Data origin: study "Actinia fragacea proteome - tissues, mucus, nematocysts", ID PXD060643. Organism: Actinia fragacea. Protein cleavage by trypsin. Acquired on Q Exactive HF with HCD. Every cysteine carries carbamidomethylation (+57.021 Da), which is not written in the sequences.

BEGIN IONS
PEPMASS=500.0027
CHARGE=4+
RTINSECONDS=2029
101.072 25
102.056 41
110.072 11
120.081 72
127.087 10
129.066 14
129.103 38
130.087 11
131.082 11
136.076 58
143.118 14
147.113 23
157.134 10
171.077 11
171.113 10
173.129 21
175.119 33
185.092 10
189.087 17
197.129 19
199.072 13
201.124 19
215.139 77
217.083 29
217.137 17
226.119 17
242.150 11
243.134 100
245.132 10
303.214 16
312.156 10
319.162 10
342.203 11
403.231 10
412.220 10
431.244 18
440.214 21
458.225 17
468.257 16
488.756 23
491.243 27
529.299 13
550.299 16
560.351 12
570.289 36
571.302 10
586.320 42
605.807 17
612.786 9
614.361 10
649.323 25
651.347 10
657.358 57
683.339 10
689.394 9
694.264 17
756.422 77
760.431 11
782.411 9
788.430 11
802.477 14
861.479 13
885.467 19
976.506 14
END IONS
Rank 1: QISELESAYDTAEKEKR (secure, 99%)
Modifications: none
Theoretical neutral mass: 1995.9749 Da
Precursor mass error: +3.4 ppm
Intensity explained: 29%
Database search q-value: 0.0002
Neutral mass: 1995.982 Da
Peak identities:
101.072 a(1)
102.056 immonium E
136.076 immonium Y
175.119 y(1)
242.150 b(2)
303.214 y(2)
312.156 b(3)-NH3
431.244 y(7)^2+
440.214 b(4)-H2O
458.225 b(4)
488.756 y(8)^2+
560.351 y(4)
570.289 y(9)^2+
605.807 y(10)^2+
649.323 y(11)^2+
689.394 y(5)
760.431 y(6)
861.479 y(7)
976.506 y(8)